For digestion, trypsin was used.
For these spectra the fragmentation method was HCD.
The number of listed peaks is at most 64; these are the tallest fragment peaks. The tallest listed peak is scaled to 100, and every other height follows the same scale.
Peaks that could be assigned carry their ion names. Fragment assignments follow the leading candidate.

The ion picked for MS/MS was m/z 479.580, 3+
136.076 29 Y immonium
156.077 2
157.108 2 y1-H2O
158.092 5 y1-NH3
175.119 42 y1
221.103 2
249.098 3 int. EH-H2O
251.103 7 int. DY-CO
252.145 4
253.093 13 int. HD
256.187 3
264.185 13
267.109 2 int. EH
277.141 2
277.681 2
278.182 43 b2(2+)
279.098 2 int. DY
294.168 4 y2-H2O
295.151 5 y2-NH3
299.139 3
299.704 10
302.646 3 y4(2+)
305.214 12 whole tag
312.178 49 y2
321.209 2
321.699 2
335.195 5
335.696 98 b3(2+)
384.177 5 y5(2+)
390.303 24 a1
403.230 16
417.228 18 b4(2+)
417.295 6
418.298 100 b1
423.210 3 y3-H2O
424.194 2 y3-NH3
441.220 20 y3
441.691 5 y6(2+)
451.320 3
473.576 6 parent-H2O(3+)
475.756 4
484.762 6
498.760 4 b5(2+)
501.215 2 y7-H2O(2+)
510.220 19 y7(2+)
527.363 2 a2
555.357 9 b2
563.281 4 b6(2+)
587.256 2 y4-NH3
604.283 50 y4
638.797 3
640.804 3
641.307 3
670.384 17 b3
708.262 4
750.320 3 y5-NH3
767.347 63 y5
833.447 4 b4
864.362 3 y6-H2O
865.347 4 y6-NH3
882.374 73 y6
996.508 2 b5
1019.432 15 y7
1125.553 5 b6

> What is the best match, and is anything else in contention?
[TMTpro]-IHDYYEHR
Chance of being right: 0.99